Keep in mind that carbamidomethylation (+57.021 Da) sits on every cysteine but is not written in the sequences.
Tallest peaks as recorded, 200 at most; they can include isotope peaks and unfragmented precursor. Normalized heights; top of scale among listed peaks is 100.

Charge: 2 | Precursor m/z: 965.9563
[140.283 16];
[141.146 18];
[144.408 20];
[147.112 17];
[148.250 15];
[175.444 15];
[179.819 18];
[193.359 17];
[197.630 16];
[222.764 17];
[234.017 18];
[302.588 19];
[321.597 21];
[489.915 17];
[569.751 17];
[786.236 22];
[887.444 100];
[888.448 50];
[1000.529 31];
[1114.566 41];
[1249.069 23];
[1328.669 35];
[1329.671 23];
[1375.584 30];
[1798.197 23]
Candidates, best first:
1. MEGADVDVNLPEANIDTK - strong, 90%
PTMs: none
Theoretical neutral mass: 1929.8990 Da
Explained intensity: 47%
Backbone bonds with an ion: 5 of 17
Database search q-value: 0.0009
Protein match: AHNAK nucleoprotein (AHNAK, A0A671VWS5)
Residues: 1877-1894
Neutral mass: 1929.898 Da
Ions assigned:
y1 147.112
y8 887.444
y9 1000.529
y10 1114.566
y12 1328.669
y8 isotope 888.448
y12 isotope 1329.671

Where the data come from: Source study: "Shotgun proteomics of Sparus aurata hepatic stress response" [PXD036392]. The sample comes from Sparus aurata. Sample conditions: material: liver; trial: overcrowding; time: 54 days. Enzyme: trypsin. Instrument = Q Exactive.